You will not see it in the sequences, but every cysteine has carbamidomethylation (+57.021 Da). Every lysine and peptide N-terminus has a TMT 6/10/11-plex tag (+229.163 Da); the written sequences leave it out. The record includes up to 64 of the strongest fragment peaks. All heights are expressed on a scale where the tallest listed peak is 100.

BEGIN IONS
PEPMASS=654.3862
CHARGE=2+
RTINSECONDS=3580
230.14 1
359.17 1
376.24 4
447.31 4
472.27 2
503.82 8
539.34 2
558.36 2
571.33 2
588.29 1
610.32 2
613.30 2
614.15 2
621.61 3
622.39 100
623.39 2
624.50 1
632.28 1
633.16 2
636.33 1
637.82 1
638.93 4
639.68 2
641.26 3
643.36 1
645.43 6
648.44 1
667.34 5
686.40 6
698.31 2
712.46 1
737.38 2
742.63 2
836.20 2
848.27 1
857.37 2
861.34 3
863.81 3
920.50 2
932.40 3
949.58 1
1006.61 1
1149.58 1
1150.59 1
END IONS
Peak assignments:
* 376.24 = y1 +K
* 622.39 = y3 +VM[Oxidation]
* 571.33 = b3 +ELV
* 686.40 = b4 +D
* 932.40 = b6 +VM[Oxidation]
* 645.43 = p-H2O++
* 623.39 = y3 isotope
Possible sequences: {"ELVDVM[Oxidation]K": "99%"}
Modifications: oxidation on M6 | Chemical formula: C52[13C]8H104N10[15N]2O17S | Explained intensity: 62% | Cleavages seen: 3 of 6

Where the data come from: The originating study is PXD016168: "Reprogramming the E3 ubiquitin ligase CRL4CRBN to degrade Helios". Sample: Homo sapiens. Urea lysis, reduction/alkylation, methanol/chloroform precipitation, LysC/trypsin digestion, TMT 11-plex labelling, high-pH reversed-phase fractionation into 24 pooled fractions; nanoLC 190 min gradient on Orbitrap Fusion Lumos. The sample: run type: fraction series; strain: Jurkat; material: cells; health: T-cell acute lymphoblastic leukemia cell line; time: 4 hours; tmt channels: vehicle (DMSO) x3, ALV1 1 µM, ALV2 1 µM; fraction: 6. Protein digestion was performed with trypsin. Data were collected with CID fragmentation on Orbitrap Fusion Lumos. Expect fragment mass errors of up to 0.5 m/z.